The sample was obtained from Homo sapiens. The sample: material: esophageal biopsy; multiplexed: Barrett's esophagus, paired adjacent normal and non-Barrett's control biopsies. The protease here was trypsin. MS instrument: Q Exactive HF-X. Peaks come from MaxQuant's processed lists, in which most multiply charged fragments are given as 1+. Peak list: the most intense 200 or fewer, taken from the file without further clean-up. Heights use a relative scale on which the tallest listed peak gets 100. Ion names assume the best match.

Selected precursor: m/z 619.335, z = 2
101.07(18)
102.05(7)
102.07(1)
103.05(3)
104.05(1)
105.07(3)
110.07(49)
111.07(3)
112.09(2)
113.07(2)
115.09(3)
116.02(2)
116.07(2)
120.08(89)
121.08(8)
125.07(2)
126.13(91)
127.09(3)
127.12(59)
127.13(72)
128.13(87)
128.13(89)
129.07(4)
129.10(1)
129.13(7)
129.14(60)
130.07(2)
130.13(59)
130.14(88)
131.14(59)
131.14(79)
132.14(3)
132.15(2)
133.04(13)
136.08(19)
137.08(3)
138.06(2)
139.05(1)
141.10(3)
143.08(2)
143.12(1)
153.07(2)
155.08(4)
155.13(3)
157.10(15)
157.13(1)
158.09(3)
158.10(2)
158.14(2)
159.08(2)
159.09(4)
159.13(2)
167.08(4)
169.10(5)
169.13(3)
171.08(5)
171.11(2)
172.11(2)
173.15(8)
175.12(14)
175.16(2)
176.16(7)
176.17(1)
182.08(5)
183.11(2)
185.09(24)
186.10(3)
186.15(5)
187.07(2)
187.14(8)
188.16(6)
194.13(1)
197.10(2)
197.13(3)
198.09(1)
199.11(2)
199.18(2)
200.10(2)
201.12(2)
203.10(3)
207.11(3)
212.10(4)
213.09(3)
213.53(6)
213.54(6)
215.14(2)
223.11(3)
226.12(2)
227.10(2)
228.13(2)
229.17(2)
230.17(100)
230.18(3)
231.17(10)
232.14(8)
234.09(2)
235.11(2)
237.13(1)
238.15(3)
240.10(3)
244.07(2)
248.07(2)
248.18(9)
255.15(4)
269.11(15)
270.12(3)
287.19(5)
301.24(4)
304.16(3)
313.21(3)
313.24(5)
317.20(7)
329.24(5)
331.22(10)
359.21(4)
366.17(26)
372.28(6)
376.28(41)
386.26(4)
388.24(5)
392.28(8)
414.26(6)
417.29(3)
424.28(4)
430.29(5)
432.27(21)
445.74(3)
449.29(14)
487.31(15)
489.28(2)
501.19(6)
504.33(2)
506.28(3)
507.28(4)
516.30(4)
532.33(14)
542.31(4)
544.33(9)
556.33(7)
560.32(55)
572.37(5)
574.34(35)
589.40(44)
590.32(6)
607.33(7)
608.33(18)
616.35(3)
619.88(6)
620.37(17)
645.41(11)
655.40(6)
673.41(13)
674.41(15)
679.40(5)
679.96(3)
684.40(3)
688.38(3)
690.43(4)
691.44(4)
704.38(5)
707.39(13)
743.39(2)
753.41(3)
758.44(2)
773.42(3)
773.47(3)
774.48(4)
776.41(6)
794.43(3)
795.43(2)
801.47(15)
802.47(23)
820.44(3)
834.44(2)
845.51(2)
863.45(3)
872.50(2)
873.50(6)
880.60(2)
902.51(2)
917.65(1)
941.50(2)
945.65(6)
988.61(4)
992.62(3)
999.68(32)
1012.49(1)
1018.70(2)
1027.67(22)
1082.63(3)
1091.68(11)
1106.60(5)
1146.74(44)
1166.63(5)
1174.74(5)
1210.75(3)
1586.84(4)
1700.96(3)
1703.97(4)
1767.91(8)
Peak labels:
| m/z | ion |
|---|---|
| 182.08 | y1 +Y |
| 269.11 | y2 +S |
| 366.17 | y3 +P |
| 317.20 | b1 +[TMT6plex]-S |
| 430.29 | b2 +L |
| 487.31 | b3 +G |
| 574.34 | b4 +S |
| 673.41 | b5 +V |
| 801.47 | b6 +Q |
| 872.50 | b7 +A |
| 556.33 | b4-H2O |
| 655.40 | b5-H2O |
| 645.41 | a5 |
| 773.47 | a6 |
| 101.07 | imm(Q) |
| 136.08 | imm(Y) |
| 230.17 | whole tag |
| 126.13 | tag reporter |
| 127.12 | tag reporter |
| 127.13 | tag reporter |
| 128.13 | tag reporter |
| 128.13 | tag reporter |
| 129.13 | tag reporter |
| 129.14 | tag reporter |
| 130.13 | tag reporter |
| 130.14 | tag reporter |
| 131.14 | tag reporter |
| 131.14 | tag reporter |
| 102.07 | imm(Q) 13C |
| 132.14 | tag reporter 13C |
| 132.15 | tag reporter 13C |
| 137.08 | imm(Y) 13C |
| 231.17 | whole tag 13C |
| 270.12 | y2 13C |
ID: [TMT6plex]-SLGSVQAPSY (90%)
Modified residues: a TMT 6/10/11-plex tag on the N-terminus
Molecular formula: C52[13C]4H89N12[15N]O18
Share of listed intensity explained: 50%
Bonds covered: 9 of 9
Neutral mass: 1236.655 Da
Cleavage: one end was not made by the enzyme
Order not fixed by the main ion series: none